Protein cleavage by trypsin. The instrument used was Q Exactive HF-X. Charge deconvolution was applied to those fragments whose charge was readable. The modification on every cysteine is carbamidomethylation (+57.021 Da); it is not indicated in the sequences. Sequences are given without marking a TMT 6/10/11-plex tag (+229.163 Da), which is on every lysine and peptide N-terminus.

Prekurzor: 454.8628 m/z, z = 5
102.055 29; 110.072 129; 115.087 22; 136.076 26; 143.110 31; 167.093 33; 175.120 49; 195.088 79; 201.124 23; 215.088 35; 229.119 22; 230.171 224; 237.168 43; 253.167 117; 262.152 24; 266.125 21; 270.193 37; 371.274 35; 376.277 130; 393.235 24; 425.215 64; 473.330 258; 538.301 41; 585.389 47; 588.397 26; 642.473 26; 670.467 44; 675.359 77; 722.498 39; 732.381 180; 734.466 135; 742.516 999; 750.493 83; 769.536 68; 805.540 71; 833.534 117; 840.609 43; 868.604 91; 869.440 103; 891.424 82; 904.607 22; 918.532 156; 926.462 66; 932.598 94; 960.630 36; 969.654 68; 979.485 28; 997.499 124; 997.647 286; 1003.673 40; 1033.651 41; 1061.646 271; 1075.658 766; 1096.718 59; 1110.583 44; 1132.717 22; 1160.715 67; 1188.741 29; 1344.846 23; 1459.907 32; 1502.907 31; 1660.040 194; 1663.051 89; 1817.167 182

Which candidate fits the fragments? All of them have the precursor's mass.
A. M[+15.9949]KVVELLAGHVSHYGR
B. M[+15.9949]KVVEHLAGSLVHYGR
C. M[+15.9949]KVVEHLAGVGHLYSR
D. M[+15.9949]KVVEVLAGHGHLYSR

D

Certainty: high
Peak identities: 102.055 -> Imm-E, 110.072 -> Imm-H, 136.076 -> Imm-Y, 175.120 -> y1+, 230.171 -> cleaved tag, 262.152 -> y2+, 266.125 -> int AGH, 425.215 -> y3+, 538.301 -> y4+, 670.467 -> b2-CH4SO+, 675.359 -> y5+, 732.381 -> y6+, 734.466 -> b2+, 769.536 -> b3-CH4SO+, 805.540 -> a3+, 833.534 -> b3+, 868.604 -> b4-CH4SO+, 869.440 -> y7+, 904.607 -> a4+, 926.462 -> y8+, 932.598 -> b4+, 979.485 -> y9-H2O+, 997.499 -> y9+, 997.647 -> b5-CH4SO+, 1033.651 -> a5+, 1061.646 -> b5+, 1096.718 -> b6-CH4SO+, 1110.583 -> y10+, 1132.717 -> a6+, 1160.715 -> b6+, 1344.846 -> b8+